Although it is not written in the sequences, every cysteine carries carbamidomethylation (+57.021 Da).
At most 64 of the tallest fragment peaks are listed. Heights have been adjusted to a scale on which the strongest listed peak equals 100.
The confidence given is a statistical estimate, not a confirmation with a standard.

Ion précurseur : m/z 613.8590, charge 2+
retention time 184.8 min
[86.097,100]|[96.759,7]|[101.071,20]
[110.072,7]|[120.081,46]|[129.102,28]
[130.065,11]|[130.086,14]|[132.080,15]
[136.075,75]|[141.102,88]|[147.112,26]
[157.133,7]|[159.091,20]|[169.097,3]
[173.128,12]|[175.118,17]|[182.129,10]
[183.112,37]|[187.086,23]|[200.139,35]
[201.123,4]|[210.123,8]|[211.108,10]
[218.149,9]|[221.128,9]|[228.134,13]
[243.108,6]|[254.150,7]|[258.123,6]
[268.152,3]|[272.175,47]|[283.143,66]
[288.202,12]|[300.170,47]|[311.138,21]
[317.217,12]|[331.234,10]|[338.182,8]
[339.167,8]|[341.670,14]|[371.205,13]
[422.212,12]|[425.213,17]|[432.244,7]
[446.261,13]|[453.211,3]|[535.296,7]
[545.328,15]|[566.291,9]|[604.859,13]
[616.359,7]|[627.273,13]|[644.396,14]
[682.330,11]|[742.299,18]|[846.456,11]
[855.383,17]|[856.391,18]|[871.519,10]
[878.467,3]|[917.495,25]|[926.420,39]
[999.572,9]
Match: QVQNLVVDLAK
Conf.: almost certain
Error: +0.3 ppm
Backbone bonds with an ion: 8 of 10
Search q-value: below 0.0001
Protein: Alpha-2-macroglobulin domain-containing protein (TRIADDRAFT_63880, B3RVT6)
Assignments:
86.10: immonium L/I
101.07: a1+
129.10: y1-H2O+
130.09: y1-NH3+
147.11: y1+
200.14: a2+
201.12: y2-NH3+
210.12: b2-H2O+
211.11: b2-NH3+
218.15: y2+
228.13: b2+
331.23: y3+
338.18: b3-H2O+
339.17: b3-NH3+
446.26: y4+
453.21: b4-NH3+
545.33: y5+
566.29: b5-NH3+
644.40: y6+
871.52: y8+
878.47: b8-H2O+
999.57: y9+
Probably co-isolated: LWAIDSDSYR, charge 2, m/z 613.30; its peaks: y1+ 175.12, b2+ 300.17, b3+ 371.21, y3+ 425.21, y5+ 627.27, y6+ 742.30, y7+ 855.38, y8+ 926.42

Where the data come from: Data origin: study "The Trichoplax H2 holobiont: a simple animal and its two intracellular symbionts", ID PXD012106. Sample source (organism): Trichoplax sp. H2. Sample details: material: whole animals. Enzymatic digestion was performed using trypsin. Instrument and fragmentation method: Q Exactive, HCD.